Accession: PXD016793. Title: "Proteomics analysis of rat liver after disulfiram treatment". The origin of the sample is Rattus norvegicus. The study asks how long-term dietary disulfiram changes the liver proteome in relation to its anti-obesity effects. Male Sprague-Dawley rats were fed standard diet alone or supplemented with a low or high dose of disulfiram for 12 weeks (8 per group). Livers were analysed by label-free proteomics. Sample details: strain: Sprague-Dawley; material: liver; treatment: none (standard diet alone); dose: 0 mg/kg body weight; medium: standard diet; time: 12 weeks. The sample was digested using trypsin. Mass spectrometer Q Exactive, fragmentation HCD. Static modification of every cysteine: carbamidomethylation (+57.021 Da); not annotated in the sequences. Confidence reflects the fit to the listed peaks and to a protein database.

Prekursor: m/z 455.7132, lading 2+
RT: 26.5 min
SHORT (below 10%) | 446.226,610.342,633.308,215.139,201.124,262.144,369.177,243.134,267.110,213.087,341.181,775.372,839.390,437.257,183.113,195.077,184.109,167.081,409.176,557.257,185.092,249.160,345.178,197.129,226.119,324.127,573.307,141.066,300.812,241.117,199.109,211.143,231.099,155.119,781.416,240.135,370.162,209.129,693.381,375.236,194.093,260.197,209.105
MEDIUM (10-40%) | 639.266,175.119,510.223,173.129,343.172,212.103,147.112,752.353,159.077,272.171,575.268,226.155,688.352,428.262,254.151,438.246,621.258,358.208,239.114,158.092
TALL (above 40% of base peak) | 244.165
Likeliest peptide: ASLETM(ox)DK
Probability correct: 99%
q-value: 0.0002 | Source protein: Fatty-acid amide hydrolase 1 (Faah, P97612) | Residues: 50-57 | Species: Rattus norvegicus | Neutral mass: 909.412 Da | Order not shown by the fragments: none
Marked peaks: 141.07 is b2-H2O, 147.11 is y1, 159.08 is b2, 244.17 is a3, 254.15 is b3-H2O, 262.14 is y2, 345.18 is y3-CH4SO, 409.18 is y3, 446.23 is y4-CH4SO, 510.22 is y4, 575.27 is y5-CH4SO, 621.26 is y5-H2O, 639.27 is y5, 688.35 is y6-CH4SO, 752.35 is y6, 839.39 is y7